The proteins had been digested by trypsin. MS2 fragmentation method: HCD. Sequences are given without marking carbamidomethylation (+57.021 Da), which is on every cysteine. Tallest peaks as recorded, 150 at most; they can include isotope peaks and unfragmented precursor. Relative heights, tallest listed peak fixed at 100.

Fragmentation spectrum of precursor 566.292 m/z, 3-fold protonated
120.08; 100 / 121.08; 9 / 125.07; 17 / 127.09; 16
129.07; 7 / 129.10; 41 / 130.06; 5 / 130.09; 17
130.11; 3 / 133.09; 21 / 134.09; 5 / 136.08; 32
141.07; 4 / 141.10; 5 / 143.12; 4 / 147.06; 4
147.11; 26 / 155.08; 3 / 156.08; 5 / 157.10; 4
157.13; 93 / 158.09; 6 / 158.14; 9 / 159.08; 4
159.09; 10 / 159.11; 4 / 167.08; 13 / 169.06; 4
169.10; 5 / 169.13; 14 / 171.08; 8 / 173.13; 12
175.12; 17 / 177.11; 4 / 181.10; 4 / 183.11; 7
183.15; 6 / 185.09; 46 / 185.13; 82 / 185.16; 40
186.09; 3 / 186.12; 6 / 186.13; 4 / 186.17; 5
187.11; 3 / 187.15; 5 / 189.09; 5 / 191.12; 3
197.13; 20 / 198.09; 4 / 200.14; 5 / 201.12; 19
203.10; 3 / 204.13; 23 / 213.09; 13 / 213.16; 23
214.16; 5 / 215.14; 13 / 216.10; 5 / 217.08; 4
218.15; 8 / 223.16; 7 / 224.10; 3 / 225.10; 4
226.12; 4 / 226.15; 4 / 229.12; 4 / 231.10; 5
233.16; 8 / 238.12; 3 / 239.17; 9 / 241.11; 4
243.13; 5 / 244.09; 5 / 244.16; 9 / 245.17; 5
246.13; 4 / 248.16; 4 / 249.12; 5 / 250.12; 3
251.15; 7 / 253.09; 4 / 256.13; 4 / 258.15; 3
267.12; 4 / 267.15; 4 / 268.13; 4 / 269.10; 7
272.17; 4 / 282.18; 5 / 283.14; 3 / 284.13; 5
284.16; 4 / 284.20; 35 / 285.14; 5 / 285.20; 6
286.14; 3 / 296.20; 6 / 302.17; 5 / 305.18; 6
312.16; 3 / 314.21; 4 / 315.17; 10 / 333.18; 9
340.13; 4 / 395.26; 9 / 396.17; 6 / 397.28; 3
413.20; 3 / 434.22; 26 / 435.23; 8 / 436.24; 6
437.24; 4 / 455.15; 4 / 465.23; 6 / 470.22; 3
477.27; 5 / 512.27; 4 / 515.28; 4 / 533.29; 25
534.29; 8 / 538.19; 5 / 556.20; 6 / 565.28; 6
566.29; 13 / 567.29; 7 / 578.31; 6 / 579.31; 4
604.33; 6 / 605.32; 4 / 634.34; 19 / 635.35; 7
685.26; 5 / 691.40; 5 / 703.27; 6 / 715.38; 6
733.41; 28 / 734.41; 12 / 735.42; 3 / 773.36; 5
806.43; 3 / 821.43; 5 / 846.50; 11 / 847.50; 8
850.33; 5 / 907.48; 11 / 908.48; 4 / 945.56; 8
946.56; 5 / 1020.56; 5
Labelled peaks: a(2)+ (185.09); y(1)-H2O+ (129.10); y(1)+ (147.11); y(2)-NH3+ (201.12); y(1)-NH3+ (130.09); precursor+++ (566.29); b(2)+ (213.09); y(9)+ (907.48); y(2)+ (218.15); y(3)+ (305.18); y(6)+ (578.31); y(10)+ (1020.56); y(2)-H2O+ (200.14); y(5)+ (477.27); y(7)+ (691.40); y(6)+ isotope (579.31); y(9)+ isotope (908.48); y(1)-H2O+ isotope (130.11); y(8)+ (806.43)
Hits: {"DPPVMHITDLTTASAK": "90%"}
Molecular formula: C73H121N19O25S; Matched intensity: 16%; Bond coverage: 10 of 15; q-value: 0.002
Probably mixed in: AIVIVTVTEGK [z=2] - b(2)+ (185.13); y(2)+ (204.13); b(3)+ (284.20); y(3)+ (333.18); b(4)+ (397.28); y(4)+ (434.22); y(5)+ (533.29); y(6)+ (634.34); y(7)+ (733.41); y(8)+ (846.50); y(9)+ (945.56)